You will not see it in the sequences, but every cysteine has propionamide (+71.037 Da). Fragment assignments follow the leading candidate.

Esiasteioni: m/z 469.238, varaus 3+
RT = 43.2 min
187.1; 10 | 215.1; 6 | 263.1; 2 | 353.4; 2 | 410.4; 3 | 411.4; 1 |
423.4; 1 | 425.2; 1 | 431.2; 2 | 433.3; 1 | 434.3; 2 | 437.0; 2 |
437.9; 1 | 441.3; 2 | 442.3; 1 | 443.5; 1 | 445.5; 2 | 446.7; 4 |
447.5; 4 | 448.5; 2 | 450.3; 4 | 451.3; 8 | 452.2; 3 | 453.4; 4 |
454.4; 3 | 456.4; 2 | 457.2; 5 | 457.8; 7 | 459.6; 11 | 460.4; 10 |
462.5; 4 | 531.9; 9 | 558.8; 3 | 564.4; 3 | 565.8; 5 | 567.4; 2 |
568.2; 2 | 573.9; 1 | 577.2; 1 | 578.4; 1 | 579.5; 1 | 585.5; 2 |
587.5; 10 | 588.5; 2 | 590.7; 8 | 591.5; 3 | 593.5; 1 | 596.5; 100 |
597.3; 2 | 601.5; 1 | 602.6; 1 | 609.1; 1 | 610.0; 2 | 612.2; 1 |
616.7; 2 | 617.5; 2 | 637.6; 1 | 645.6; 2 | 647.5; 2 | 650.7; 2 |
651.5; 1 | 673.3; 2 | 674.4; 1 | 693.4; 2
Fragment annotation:
a2	187.1
b2	215.1
y7^2+	410.4
y9^2+	531.9
y10-H2O^2+ or b5	587.5
y10^2+	596.5
Best hit: DVENELKNM(ox)GLK [confident]
Modified residues: oxidation on M9 | Calculated mass: 1404.6919 Da | Intensity explained: 47% | Source protein: Precursor of the S-layer proteins (slpA, Q183M8) | Precursor neutral mass: 1404.692 Da | Stretches of unproven order: D1-V2, N4-E5, L6-K12

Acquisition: The sample derives from Clostridioides difficile 630. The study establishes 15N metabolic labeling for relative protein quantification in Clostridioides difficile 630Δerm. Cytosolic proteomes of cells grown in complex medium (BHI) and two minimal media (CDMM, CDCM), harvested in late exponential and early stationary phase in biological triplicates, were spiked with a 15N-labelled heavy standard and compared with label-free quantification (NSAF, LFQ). The sample: strain: 630Δerm; material: cells; extract: cytosolic protein fraction; medium: brain heart infusion (BHI) complex medium; time: late exponential phase; internal standard: 15N-labelled cells grown on 15N-CDCM. Digestion enzyme: trypsin. Recorded with CID fragmentation (instrument: LTQ Orbitrap Velos). The fragment scans are low resolution (about ±0.5 m/z).